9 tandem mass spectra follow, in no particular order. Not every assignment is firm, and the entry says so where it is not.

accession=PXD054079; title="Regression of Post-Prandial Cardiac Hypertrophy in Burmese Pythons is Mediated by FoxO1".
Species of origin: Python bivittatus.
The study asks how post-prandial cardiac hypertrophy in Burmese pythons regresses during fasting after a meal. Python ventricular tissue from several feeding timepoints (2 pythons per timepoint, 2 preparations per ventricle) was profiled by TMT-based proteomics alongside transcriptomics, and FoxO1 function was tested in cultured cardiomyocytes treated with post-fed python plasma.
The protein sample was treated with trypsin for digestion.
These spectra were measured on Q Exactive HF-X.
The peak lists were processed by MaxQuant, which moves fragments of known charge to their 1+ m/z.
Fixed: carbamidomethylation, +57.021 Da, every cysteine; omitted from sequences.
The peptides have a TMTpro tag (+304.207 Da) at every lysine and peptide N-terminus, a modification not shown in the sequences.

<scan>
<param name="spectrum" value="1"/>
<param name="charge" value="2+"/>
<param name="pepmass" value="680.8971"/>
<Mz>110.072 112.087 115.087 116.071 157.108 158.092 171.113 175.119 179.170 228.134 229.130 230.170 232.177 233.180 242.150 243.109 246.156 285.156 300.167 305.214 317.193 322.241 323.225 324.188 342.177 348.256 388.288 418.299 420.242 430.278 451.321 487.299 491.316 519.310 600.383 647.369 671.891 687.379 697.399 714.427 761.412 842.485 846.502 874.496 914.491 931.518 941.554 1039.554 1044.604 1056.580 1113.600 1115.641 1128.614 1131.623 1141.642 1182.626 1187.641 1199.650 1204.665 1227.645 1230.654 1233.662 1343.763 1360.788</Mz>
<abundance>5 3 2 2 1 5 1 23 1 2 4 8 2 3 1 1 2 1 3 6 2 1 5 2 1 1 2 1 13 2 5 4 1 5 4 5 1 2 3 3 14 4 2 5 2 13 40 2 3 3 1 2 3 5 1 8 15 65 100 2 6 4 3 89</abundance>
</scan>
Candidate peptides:
1. DVQNLGLAAR: 99%
Precursor error: +0.1 ppm
Intensity explained: 50%
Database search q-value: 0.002
Order not shown by the fragments: none
Matched peaks: imm. R-NH3 (112.087) | y1-H2O+ (157.108) | y1-NH3+ (158.092) | y1+ (175.119) | y2-NH3+ (229.130) | GLA internal (242.150) | y2+ (246.156) | NLG internal (285.156) | y3-NH3+ (300.167) | cleaved tag (305.214) | y3+ (317.193) | VQN internal (342.177) | b1+ (420.242) | y4+ (430.278) | y5+ (487.299) | a2+ (491.316) | b2+ (519.310) | y6+ (600.383) | b3+ (647.369) | prec-H2O++ (671.891) | y7-NH3+ (697.399) | y7+ (714.427) | b4+ (761.412) | y8+ (842.485) | a5+ (846.502) | b5+ (874.496) | b6-NH3+ (914.491) | b6+ (931.518) | y9+ (941.554) | b7+ (1044.604) | b8+ (1115.641) | prec+ (1360.788)

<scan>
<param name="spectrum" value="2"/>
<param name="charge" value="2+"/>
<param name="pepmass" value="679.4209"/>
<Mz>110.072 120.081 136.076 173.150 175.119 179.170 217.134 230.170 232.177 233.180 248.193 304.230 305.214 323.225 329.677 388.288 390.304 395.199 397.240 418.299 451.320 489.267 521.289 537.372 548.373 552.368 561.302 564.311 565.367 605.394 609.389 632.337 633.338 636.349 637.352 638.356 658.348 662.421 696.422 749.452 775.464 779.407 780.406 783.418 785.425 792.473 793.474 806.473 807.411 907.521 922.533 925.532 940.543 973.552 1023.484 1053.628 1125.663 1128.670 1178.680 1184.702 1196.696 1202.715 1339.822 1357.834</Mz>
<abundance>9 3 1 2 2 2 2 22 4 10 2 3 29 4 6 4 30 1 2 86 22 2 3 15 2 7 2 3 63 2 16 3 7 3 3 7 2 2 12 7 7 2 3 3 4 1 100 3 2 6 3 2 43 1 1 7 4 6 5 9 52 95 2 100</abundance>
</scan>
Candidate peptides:
1. LFPSGTK: 95%
Precursor error: +0.7 ppm
Intensity explained: 64%
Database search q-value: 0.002
Order not shown by the fragments: none
Matched peaks: imm. F (120.081) | cleaved tag (305.214) | a1+ (390.304) | y5++ (397.240) | b1+ (418.299) | y1+ (451.320) | a2+ (537.372) | y2+ (552.368) | b2+ (565.367) | y3+ (609.389) | b3+ (662.421) | y4+ (696.422) | b4+ (749.452) | y5-H2O+ (775.464) | y5+ (793.474) | b5+ (806.473) | b6+ (907.521) | y6-H2O+ (922.533) | y6+ (940.543) | prec+ (1357.834)

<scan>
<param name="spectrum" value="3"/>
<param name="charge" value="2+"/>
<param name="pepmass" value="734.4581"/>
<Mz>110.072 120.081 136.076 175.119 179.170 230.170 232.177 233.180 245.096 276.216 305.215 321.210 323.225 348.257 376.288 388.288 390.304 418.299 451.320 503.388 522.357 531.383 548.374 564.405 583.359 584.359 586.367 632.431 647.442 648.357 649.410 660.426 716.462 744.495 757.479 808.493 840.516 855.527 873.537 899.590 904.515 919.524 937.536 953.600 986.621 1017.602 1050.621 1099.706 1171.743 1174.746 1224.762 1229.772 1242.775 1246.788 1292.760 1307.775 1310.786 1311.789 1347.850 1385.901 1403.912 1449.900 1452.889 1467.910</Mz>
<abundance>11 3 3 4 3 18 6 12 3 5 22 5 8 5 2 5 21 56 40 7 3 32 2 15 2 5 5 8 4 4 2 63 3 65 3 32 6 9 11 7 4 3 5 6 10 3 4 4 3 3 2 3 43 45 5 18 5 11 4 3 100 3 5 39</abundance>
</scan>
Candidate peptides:
1. LIEPM[Oxidation]IK: 95%
Precursor error: -0.8 ppm
Intensity explained: 54%
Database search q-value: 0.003
Order not shown by the fragments: none
Matched peaks: cleaved tag (305.215) | a1+ (390.304) | b1+ (418.299) | y1+ (451.320) | a2+ (503.388) | b2+ (531.383) | y2+ (564.405) | a3+ (632.431) | y3-CH4SO+ (647.442) | b3+ (660.426) | y4-CH4SO+ (744.495) | b4+ (757.479) | y4+ (808.493) | b5-CH4SO+ (840.516) | y5-CH4SO+ (873.537) | b5+ (904.515) | y5-H2O+ (919.524) | y5+ (937.536) | b6-CH4SO+ (953.600) | y6-CH4SO+ (986.621) | b6+ (1017.602) | y6+ (1050.621) | prec+ (1467.910)

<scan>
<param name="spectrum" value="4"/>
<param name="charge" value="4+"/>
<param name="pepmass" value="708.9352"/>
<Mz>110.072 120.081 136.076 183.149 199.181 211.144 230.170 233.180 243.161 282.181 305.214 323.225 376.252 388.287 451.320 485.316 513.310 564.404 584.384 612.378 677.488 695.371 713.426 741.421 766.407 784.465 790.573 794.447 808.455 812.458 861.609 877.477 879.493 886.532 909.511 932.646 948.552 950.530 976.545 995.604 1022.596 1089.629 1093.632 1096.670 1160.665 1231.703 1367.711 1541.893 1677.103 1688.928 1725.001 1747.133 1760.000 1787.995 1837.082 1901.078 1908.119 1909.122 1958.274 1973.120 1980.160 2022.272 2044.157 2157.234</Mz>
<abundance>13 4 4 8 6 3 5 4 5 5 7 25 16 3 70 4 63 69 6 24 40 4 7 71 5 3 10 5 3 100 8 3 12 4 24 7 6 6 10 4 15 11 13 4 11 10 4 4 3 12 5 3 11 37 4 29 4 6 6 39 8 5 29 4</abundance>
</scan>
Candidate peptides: unassigned

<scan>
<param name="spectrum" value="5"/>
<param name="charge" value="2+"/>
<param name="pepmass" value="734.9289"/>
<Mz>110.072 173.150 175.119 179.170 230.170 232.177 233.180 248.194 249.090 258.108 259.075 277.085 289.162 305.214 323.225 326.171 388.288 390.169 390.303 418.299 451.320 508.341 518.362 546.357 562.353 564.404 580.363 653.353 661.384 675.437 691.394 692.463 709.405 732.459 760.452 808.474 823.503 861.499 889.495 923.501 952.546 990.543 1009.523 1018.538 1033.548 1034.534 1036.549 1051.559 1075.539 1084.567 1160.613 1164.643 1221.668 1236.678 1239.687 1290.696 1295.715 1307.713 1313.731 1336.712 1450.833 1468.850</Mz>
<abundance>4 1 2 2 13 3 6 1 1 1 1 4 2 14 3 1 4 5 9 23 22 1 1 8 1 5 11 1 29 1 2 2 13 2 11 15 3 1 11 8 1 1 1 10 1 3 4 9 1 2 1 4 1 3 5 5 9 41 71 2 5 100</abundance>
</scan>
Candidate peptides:
1. LQDVEEK: 95%
Precursor error: +0.2 ppm
Intensity explained: 57%
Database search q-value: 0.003
Order not shown by the fragments: none
Matched peaks: cleaved tag (305.214) | a1+ (390.303) | b1+ (418.299) | y1+ (451.320) | a2+ (518.362) | b2+ (546.357) | y2-H2O+ (562.353) | y2+ (580.363) | b3+ (661.384) | y3-H2O+ (691.394) | y3+ (709.405) | a4+ (732.459) | b4+ (760.452) | y4+ (808.474) | a5+ (861.499) | b5+ (889.495) | y5+ (923.501) | a6+ (990.543) | b6+ (1018.538) | y6-H2O+ (1033.548) | y6-NH3+ (1034.534) | y6+ (1051.559) | prec+ (1468.850)

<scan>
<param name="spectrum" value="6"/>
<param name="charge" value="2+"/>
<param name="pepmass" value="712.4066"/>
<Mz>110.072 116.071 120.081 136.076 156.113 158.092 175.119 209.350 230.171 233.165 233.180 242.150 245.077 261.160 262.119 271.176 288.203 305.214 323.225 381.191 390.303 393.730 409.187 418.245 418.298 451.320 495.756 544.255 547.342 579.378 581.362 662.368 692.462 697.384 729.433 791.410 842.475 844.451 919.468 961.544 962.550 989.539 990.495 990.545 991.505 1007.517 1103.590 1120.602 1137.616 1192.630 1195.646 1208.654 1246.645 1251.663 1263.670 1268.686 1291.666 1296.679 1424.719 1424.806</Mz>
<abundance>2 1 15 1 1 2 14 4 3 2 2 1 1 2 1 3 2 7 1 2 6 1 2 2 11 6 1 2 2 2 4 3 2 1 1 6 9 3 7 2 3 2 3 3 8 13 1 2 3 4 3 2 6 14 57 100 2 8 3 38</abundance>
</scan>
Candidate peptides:
1. IYFGGFFIR: 95%
Precursor error: +0.1 ppm
Intensity explained: 20%
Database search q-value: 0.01
Order not shown by the fragments: F3-G5
Matched peaks: imm. F (120.081) | imm. Y (136.076) | y1-NH3+ (158.092) | y1+ (175.119) | y2-NH3+ (271.176) | y2+ (288.203) | cleaved tag (305.214) | a1+ (390.303) | y3-NH3+ (418.245) | b1+ (418.298) | b2+ (581.362) | b5+ (842.475) | a6+ (961.544) | b6+ (989.539)

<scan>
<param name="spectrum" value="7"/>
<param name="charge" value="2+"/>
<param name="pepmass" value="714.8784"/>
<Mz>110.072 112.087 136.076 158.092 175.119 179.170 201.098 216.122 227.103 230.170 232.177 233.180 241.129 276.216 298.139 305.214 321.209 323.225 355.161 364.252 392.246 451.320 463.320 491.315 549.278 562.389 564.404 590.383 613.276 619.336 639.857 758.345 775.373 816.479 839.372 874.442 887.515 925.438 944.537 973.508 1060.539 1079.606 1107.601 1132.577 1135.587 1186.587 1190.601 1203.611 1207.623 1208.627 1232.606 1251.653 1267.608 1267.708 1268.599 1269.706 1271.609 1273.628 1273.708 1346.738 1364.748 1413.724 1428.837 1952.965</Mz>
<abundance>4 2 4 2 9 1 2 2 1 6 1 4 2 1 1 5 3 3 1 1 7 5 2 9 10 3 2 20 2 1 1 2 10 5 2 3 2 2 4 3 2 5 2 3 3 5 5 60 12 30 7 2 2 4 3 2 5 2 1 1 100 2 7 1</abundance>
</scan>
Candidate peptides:
1. SVVPEAGYM[Oxidation]R: 98%
Precursor error: +1.3 ppm
Intensity explained: 27%
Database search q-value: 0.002
Order not shown by the fragments: P4-E5
Matched peaks: imm. R-NH3 (112.087) | imm. Y (136.076) | y1-NH3+ (158.092) | y1+ (175.119) | cleaved tag (305.214) | a1+ (364.252) | b1+ (392.246) | a2+ (463.320) | b2+ (491.315) | y5-CH4SO+ (549.278) | a3+ (562.389) | b3+ (590.383) | y5+ (613.276) | y7-CH4SO+ (775.373) | b5+ (816.479) | y7+ (839.372) | y8-CH4SO+ (874.442) | b6+ (887.515) | b7+ (944.537) | y9-CH4SO+ (973.508) | a8+ (1079.606) | b8+ (1107.601)

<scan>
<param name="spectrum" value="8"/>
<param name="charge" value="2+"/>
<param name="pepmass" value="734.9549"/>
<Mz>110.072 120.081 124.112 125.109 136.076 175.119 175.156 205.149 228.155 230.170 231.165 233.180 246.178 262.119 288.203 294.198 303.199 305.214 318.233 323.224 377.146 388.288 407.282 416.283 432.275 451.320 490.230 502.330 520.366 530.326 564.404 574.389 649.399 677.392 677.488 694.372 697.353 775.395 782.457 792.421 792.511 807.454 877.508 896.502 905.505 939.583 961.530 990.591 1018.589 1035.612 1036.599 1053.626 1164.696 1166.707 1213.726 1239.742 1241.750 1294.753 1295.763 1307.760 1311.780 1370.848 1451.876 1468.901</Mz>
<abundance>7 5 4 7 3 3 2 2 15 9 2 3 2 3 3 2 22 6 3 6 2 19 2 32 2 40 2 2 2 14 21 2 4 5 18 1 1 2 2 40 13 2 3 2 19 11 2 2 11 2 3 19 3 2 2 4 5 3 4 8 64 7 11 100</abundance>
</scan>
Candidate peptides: no confident match

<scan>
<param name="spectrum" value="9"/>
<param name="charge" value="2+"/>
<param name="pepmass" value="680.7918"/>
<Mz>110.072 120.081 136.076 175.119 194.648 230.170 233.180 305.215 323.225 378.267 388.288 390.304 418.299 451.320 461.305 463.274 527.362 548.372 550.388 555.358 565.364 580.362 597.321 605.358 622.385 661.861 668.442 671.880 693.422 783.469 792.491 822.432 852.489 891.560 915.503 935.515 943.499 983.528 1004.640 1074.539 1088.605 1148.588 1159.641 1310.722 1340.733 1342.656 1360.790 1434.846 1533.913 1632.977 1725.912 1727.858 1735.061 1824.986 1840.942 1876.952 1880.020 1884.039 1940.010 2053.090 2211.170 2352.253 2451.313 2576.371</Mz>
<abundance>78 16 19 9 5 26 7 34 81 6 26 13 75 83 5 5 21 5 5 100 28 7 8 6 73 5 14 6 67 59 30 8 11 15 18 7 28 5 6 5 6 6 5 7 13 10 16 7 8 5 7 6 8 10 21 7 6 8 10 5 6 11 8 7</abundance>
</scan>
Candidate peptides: no reliable match